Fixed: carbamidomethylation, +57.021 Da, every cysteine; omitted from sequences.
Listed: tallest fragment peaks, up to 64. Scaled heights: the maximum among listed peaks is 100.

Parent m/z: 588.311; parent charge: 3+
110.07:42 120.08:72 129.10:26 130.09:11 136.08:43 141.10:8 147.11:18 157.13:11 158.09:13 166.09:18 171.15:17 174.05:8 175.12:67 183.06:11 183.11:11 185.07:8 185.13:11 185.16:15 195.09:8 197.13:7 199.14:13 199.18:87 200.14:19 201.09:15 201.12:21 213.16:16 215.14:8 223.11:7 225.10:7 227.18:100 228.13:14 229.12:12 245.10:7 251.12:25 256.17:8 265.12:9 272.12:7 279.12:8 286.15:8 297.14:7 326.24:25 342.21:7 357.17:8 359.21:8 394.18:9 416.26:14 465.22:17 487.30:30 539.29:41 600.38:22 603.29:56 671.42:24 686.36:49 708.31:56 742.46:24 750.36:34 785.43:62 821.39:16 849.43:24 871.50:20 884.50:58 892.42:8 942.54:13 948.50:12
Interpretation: GHGAAAQDLAEAALALQR
How sure: 99%
Share of listed intensity explained: 28%; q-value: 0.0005; Neutral mass: 1761.911 Da
Labelled peaks: 110.07 [Imm-H] | 158.09 [y1-NH3] | 175.12 [y1] | 195.09 [b2] | 256.17 [internal AAL] | 272.12 [internal AEA] | 286.15 [y2-NH3] | 297.14 [b7^2] | 394.18 [b5] | 416.26 [y3] | 465.22 [b6] | 487.30 [y4] | 600.38 [y5] | 671.42 [y6] | 708.31 [b8] | 742.46 [y7] | 821.39 [b9] | 871.50 [y8] | 892.42 [b10] | 942.54 [y9]

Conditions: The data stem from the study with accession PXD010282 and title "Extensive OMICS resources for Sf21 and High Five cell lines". Species listed for the study: Spodoptera frugiperda and Trichoplusia ni. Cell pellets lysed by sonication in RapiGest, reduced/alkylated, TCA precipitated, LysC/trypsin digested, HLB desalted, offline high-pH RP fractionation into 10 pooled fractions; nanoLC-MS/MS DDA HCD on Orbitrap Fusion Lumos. The sample: strain: Sf21; material: cells; extract: tryptic peptides, high pH reversed-phase prefractionated; method: MaxQuant Andromeda peak list, HCD FTMS. Protease used: trypsin. Multiply charged fragments may be listed at their singly charged m/z, since the data were charge-deconvoluted.